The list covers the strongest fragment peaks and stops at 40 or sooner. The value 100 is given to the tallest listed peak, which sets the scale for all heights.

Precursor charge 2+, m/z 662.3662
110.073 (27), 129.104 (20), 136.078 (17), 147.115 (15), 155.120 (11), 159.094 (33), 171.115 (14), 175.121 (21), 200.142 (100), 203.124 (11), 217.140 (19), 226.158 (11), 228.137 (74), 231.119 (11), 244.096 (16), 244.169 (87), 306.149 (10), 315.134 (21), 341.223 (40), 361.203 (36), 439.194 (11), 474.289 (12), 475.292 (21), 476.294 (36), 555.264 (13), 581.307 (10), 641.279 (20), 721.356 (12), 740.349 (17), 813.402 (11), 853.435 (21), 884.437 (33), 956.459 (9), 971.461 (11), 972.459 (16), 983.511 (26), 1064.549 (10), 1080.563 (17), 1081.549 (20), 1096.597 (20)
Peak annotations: {"a2": 200.142, "y2": 244.169, "b2": 228.137, "b3": 341.223, "y8": 884.437, "imm. H": 110.073, "y9": 983.511, "y10": 1096.597, "y1-H2O": 129.104, "b10": 1080.563, "y1": 147.115, "VA internal": 171.115, "y2-H2O": 226.158, "y7": 813.402}
Sequence: NILVAMSHVDPK [0.99]
PTMs: none; Calculated mass: 1322.7017 Da; Error: +12.2 ppm; Share of listed intensity explained: 53%; Bonds covered: 6 of 11; From protein: Putative gluconeogenesis factor (C122C_0982, A0A9Q3SYB8); Position in protein: 60-71; Measured neutral mass: 1322.718 Da; Order not fixed by the main ion series: N1-I2, M6-D10

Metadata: Conditions of this sample: material: bacterial cells; medium: meat simulation medium; time: exponential growth phase. Digested with trypsin. How were the spectra acquired? On Q Exactive HF-X, using HCD.